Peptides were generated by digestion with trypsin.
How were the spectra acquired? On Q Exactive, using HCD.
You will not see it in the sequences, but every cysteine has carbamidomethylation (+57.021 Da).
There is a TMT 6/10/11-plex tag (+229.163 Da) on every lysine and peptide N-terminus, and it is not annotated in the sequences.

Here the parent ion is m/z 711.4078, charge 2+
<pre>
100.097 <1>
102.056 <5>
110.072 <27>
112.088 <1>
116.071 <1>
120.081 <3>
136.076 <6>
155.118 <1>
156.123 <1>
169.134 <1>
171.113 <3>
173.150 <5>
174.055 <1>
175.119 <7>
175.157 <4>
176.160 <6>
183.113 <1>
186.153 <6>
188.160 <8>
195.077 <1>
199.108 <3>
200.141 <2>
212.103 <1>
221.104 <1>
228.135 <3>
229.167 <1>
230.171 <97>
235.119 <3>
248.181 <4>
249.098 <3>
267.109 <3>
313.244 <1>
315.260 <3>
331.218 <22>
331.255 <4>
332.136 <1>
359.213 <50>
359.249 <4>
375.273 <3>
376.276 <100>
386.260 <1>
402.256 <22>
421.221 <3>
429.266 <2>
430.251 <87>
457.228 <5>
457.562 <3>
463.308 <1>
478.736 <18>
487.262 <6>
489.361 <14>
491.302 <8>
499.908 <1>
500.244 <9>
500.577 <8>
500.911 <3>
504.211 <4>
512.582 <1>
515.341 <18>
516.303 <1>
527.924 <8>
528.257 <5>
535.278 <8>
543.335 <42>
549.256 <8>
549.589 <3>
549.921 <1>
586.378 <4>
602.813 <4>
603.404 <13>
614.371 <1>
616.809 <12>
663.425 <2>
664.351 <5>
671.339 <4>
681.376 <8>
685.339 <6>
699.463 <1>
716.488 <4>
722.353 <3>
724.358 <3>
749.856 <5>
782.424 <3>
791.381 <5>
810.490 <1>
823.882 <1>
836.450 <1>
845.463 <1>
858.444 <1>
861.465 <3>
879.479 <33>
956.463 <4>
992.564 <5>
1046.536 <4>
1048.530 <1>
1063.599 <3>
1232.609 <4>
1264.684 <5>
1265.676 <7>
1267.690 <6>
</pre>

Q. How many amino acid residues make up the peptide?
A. 8 amino acid residues.

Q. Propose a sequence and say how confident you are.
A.
- EALPTW[Trp->Kynurenin]DK | good

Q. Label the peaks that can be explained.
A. 376.276: y1; 491.302: y2; 681.376: y3; 782.424: y4; 879.479: y5; 992.564: y6; 1063.599: y7; 359.213: b1; 430.251: b2; 543.335: b3; 1046.536: b7; 359.249: y1-17; 664.351: y3-17; 861.465: y5-18; 331.218: a1; 402.256: a2; 515.341: a3; 171.113: internal PT-28; 199.108: internal PT; 504.211: internal PTW[Trp->Kynurenin]D; 102.056: E immonium; 230.171: whole tag

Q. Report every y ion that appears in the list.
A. y1, y2, y3, y4, y5, y6 and y7.

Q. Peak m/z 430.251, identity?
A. Ion: b2. m/z: 430.251. Corresponds to the first 2 residues (EA), charge 1+.

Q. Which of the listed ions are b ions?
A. b1, b2, b3 and b7.

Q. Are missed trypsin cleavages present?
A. None were missed.